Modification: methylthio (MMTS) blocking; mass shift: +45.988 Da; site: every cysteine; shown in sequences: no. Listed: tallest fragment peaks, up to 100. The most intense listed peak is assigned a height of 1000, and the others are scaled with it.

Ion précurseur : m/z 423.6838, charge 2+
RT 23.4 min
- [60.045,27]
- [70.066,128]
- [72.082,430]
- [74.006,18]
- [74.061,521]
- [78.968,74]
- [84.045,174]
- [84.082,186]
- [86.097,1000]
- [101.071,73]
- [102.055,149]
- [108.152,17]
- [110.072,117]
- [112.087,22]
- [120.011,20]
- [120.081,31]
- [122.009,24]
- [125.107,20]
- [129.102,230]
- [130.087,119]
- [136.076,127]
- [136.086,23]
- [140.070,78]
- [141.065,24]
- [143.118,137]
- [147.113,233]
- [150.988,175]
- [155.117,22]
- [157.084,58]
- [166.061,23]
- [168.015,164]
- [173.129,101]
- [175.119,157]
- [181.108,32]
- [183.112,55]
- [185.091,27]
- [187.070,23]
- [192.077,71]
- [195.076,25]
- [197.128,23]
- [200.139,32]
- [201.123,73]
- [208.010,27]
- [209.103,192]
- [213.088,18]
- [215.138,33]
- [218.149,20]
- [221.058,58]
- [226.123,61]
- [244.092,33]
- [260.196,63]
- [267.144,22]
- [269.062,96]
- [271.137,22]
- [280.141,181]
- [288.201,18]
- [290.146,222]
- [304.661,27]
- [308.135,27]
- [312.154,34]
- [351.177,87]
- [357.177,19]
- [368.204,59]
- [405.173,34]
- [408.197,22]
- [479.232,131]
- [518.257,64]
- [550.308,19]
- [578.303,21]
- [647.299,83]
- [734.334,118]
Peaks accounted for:
168.02  y1
269.06  y2
209.10  b2
280.14  b3
351.18  b4
479.23  b5
578.30  b6
181.11  a2
550.31  a6
408.20  internal-HAAQ
72.08  V immonium
74.06  T immonium
84.05  Q-17 immonium
101.07  Q immonium
110.07  H immonium
Peptide call: AHAAQVTC
ID confidence: 0.99
Modifications: only the fixed ones
Chemical formula: C33H55N11O11S2
Calculated monoisotopic mass: 845.3524 Da
Explained intensity: 33%
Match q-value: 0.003
Order not shown by the fragments: A1-H2

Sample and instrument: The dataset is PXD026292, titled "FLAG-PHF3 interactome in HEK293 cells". Derived from Homo sapiens. Sample conditions: strain: HEK293T; material: cells (anti-FLAG immunoprecipitate); time: 48 h after transfection; extract: glycine eluate, trypsin digest. Digestion protease: trypsin. Tandem mass spectra were obtained on Q Exactive by means of HCD fragmentation.